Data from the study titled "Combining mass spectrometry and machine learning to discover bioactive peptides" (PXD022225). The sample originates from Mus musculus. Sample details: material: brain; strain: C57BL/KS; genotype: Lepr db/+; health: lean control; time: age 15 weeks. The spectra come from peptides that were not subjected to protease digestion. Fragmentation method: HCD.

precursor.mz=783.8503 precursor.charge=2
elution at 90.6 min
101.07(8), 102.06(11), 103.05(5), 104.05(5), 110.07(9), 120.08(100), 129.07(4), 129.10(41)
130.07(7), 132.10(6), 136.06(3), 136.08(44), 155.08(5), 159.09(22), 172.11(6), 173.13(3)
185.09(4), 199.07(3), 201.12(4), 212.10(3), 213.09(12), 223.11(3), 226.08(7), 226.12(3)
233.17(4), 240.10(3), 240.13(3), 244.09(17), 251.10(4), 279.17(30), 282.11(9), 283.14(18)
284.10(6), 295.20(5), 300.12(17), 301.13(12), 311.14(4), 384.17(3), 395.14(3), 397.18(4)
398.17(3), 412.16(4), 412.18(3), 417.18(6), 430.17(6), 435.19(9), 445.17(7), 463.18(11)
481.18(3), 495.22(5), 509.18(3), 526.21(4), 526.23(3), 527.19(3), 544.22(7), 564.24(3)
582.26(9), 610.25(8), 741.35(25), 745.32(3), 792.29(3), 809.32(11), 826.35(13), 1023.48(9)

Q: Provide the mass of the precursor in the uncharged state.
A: 1565.686 Da, from (m/z − 1.00728) × 2.

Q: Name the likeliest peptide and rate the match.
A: ENWNPGQPDSYFL, very high, 99%

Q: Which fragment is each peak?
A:
- imm F, 120.08
- imm Y, 136.08
- y(2), 279.17
- y(6), 741.35
- imm W, 159.09
- PGQ internal, 283.14
- PDS internal, 300.12
- b(2), 244.09
- b(7), 826.35
- PD internal, 213.09
- NW internal, 301.13
- b(7)-NH3, 809.32
- PDSY internal, 463.18
- a(1), 102.06
- PGQPDS internal, 582.26
- y(9), 1023.48
- PDS-H2O internal, 282.11
- PDSYF internal, 610.25
- imm Q, 101.07
- b(4), 544.22
- b(2)-H2O, 226.08
- y(1), 132.10
- b(3), 430.17
- PGQPD internal, 495.22
- PG internal, 155.08
- b(3)-H2O, 412.16
- b(4)-H2O, 526.21
- YF internal, 311.14
- SY internal, 251.10
- PD-CO internal, 185.09
- NPGQ internal, 397.18
- SY-CO internal, 223.11
- b(4)-NH3, 527.19
- QP internal, 226.12
- NP internal, 212.10
- SYF internal, 398.17

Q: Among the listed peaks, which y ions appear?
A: y1, y2, y6 and y9.